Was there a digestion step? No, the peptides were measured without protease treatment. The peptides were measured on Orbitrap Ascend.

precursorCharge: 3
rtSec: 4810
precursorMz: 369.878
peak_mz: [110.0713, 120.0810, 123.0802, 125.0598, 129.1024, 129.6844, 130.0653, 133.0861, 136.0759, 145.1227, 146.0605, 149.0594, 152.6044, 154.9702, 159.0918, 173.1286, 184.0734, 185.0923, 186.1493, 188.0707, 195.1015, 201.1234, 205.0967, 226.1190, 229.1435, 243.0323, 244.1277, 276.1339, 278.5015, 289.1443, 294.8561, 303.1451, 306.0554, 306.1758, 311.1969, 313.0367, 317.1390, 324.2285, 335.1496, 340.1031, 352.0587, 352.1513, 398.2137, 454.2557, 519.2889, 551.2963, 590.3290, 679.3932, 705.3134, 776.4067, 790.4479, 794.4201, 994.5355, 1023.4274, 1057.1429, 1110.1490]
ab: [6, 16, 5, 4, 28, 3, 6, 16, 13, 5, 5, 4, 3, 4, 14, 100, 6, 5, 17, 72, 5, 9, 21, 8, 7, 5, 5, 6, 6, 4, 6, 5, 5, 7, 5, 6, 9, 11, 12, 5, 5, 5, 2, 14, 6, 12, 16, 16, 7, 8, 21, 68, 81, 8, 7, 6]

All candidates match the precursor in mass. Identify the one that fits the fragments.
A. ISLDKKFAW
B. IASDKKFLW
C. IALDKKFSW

A
b and y ions matched: 8 for A, 3 for B and 2 for C.

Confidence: secure
Peaks accounted for: 173.1286 a2, 994.5355 y8, 794.4201 y6, 205.0967 y1, 120.0810 immonium F, 679.3932 y5, 159.0918 immonium W, 454.2557 y7++, 551.2963 y4, 201.1234 b2, 776.4067 y6-H2O, 276.1339 y2, 519.2889 internal-DKKF, 244.1277 internal-DK